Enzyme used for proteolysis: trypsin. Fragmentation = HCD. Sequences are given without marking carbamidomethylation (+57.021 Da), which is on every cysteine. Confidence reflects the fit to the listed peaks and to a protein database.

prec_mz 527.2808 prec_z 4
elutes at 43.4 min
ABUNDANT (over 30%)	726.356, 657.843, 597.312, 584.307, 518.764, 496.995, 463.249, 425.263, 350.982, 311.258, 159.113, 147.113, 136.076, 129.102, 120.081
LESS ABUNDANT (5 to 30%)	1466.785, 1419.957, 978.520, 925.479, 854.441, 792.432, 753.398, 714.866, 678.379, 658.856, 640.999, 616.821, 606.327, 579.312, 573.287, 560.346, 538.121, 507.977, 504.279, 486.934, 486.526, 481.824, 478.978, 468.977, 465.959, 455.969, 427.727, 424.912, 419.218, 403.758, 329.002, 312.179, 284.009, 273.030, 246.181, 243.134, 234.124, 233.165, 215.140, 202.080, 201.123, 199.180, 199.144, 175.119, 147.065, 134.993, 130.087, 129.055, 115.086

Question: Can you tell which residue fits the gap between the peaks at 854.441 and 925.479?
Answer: gap=71.038; residue=alanine (A); residue mass=71.037

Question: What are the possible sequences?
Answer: SVKYTVNFLEAKEGDLHR
Confidence: firm

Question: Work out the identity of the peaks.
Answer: 120.081 immonium F, 136.076 immonium Y, 159.113 a_2, 175.119 y_1, 201.123 int(TV), 215.140 int(LE-CO), 243.134 int(LE), 312.179 y_2, 419.218 y_7-NH3^2, 425.263 y_3, 427.727 y_7^2, 463.249 y_8^2, 518.764 y_9-H2O^2, 579.312 b_5, 584.307 y_10^2, 597.312 y_5, 657.843 y_11^2, 678.379 b_6, 714.866 y_12^2, 726.356 y_6, 792.432 b_7, 854.441 y_7, 925.479 y_8

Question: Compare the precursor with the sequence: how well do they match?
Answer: Error +1.7 ppm vs. calculated m/z 527.2799.

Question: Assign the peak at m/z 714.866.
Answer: The peak at m/z 714.866 comes from y_12^2, that is, the last 12 residues (NFLEAKEGDLHR), charge 2+.

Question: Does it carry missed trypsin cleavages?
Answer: Missed cleavage count: 2; located after K3 and K12.